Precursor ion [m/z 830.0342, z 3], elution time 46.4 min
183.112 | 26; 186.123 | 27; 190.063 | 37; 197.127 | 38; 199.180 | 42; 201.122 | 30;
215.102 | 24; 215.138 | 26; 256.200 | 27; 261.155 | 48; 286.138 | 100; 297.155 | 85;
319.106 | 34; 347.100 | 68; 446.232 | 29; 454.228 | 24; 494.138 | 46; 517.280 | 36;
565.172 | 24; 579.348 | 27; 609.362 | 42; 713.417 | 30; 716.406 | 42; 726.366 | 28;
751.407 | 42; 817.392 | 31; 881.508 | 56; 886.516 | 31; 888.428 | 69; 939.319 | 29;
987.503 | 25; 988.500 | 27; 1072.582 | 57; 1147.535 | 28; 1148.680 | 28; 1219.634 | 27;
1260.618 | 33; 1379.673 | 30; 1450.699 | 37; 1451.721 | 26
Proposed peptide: [+57.0215]-C[+57.0215]EM[+15.9949]ASTGEVAC[+57.0215]FGEGIHTAFLK, moderate, 75%; alternatively other, very low, 25%
Peaks accounted for: 579.348 y5; 716.406 y6; 886.516 y8; 1072.582 y10; 1219.634 y11; 1379.673 y12; 1450.699 y13; 347.100 b2; 494.138 b3; 565.172 b4; 939.319 b8; 190.063 a1; 319.106 a2; 286.138 internal-GEV

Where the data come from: Conditions of this sample: material: liver. Cleaved with trypsin. How were the ions fragmented? By HCD.